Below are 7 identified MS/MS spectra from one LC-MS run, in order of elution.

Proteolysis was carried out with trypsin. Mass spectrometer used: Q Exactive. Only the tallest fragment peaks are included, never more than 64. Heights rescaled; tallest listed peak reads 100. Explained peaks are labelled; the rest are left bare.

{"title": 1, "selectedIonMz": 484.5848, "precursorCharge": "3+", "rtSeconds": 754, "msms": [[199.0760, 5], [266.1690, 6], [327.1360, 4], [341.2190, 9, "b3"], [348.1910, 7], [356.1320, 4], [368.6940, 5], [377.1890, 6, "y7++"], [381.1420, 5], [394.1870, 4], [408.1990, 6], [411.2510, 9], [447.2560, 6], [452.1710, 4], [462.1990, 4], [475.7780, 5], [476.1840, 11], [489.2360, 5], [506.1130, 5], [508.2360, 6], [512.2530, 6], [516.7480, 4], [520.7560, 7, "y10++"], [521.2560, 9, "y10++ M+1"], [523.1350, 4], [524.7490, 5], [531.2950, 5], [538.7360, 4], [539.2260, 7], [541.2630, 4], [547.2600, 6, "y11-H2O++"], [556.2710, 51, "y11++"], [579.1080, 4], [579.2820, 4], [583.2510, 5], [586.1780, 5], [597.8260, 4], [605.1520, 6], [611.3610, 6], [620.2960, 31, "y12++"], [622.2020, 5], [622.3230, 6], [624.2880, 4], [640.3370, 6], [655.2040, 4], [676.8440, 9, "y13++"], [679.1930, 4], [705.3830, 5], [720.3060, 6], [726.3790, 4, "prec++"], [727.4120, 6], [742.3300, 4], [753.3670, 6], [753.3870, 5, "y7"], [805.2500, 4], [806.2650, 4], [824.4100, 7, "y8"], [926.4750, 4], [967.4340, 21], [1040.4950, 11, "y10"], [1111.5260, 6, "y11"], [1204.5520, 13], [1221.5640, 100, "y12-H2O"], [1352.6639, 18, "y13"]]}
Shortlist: {"VLQADTAGGHAFHK": "strong"}

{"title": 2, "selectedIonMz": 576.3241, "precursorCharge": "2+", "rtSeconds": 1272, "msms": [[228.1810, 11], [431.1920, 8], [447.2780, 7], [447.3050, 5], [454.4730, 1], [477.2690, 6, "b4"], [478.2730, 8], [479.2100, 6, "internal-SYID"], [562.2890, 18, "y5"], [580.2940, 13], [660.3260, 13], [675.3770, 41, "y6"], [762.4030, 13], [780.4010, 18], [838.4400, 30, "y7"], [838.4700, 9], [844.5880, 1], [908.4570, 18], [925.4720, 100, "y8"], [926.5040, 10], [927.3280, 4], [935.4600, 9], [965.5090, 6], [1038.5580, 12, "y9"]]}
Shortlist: {"ILSYIDSGKR": "very strong"}

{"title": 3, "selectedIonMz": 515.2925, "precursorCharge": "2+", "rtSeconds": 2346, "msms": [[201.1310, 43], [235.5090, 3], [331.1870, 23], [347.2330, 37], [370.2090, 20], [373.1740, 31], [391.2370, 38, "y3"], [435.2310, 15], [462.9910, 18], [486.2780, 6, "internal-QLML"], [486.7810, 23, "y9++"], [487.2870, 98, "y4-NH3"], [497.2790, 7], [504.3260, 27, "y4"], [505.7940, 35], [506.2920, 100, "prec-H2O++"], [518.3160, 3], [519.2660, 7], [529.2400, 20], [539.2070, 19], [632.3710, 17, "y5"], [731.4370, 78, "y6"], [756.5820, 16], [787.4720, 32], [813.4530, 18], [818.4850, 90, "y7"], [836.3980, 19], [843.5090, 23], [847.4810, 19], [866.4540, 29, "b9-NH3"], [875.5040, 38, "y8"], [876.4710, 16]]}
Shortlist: {"GPGSVQLMLK": "very strong"}

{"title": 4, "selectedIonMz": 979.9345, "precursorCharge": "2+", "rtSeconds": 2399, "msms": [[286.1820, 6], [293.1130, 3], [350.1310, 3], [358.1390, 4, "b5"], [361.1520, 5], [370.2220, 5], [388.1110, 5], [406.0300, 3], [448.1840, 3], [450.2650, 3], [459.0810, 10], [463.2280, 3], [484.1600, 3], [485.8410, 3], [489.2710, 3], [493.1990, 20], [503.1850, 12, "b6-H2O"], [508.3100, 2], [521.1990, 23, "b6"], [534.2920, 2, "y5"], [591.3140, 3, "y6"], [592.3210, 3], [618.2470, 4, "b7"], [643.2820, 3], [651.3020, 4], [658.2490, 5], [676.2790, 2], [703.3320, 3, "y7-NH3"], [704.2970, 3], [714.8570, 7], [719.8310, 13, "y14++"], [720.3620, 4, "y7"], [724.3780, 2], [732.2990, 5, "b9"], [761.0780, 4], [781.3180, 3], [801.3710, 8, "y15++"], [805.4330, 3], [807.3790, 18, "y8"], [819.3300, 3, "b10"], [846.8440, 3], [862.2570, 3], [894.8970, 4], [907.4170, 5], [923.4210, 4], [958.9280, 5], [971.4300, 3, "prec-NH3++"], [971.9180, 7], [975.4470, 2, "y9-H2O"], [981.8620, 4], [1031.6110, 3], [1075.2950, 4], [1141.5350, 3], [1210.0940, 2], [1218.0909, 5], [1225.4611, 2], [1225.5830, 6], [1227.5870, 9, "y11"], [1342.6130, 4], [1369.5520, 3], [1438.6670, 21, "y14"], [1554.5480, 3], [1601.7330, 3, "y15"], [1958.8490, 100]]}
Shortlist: {"GGGGEYPGGSFWSEGTQTGK": "strong"}

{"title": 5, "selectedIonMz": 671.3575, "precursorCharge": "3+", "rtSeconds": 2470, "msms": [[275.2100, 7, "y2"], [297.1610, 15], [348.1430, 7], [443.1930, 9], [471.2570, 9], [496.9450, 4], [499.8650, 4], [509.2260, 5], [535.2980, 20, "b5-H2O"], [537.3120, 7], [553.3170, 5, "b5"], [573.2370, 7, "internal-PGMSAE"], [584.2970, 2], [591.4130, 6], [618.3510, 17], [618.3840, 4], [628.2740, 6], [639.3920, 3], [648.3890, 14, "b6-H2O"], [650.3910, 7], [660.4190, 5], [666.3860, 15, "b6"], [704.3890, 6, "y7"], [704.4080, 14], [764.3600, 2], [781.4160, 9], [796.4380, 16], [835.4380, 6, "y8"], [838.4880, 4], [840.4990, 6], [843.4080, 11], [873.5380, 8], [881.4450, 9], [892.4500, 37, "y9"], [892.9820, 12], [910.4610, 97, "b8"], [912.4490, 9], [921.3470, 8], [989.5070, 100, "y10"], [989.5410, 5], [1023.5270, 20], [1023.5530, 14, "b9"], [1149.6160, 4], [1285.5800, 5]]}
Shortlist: {"EVRPALEDLPGMSAEAAKK": "strong"}

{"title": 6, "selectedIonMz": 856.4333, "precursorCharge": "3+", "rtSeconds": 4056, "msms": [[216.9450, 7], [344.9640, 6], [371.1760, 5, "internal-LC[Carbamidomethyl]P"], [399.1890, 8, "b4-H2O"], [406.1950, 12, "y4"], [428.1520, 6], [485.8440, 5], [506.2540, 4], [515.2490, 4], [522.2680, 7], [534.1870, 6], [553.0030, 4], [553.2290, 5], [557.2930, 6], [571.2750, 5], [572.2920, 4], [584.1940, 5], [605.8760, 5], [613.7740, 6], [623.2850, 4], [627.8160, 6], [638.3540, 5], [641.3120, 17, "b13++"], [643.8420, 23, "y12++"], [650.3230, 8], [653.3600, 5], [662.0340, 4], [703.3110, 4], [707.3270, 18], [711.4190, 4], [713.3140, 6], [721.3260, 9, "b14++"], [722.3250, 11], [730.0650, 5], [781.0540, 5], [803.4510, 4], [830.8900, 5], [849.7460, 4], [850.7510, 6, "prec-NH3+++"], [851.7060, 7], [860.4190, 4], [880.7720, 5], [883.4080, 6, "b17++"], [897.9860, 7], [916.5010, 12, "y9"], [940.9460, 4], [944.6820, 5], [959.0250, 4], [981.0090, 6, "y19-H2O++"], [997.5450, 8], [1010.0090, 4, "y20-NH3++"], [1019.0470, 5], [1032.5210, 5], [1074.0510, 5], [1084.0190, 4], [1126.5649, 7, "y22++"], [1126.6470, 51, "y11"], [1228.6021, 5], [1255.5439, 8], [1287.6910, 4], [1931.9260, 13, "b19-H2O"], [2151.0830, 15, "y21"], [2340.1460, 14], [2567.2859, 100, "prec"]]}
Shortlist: {"LDSTDGNAGHSLLC[Carbamidomethyl]PINLAIVSGDK": "strong"}

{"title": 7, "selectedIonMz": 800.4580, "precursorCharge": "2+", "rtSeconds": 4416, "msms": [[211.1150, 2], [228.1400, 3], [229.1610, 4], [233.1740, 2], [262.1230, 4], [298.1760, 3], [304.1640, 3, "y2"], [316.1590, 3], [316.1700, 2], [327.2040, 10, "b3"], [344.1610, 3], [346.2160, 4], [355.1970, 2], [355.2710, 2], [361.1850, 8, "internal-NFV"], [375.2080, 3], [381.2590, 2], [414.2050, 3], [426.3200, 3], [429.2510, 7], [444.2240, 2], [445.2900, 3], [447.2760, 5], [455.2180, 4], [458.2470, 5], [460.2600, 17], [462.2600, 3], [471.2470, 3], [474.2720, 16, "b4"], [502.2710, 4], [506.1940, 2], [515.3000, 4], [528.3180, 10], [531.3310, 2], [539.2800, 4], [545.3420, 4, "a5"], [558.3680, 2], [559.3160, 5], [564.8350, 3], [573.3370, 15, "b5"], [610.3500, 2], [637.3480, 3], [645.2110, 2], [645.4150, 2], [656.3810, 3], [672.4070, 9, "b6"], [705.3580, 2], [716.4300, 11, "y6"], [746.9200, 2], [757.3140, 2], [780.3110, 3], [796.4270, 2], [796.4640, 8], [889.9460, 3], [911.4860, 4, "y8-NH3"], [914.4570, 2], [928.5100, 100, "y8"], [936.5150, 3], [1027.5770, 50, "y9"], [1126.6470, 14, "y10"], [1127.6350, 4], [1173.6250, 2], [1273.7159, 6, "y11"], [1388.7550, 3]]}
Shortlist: {"VLNFVVPDSLLVER": "strong"}